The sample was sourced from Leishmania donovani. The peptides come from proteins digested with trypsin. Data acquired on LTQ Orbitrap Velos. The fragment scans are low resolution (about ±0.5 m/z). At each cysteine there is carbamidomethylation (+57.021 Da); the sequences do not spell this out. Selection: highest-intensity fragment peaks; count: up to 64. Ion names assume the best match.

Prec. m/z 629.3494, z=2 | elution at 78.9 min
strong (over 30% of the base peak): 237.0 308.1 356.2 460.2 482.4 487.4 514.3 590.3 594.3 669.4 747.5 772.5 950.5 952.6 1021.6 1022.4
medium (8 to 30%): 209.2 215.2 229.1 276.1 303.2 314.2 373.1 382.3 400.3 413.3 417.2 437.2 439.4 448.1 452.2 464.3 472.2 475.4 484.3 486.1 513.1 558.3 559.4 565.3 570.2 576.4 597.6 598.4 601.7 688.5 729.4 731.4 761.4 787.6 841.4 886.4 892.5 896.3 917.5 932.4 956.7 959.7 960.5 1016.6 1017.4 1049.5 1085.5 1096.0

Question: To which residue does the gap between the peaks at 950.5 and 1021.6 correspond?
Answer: Observed difference: 71.1. Matching residue: alanine (A). Residue mass: 71.0.

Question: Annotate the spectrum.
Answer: 209.2 (a(2)); 237.0 (b(2)); 308.1 (b(3)); 314.2 (y(3)-NH3); 460.2 (y(4)); 570.2 (b(5)); 669.4 (b(6)); 688.5 (y(6)); 787.6 (y(7)); 950.5 (y(8)); 1021.6 (y(9))

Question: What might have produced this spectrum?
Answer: VHAYVVEEIAK
Assignment confidence: 99%
Could also be: none in contention

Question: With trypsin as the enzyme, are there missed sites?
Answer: No missed cleavages.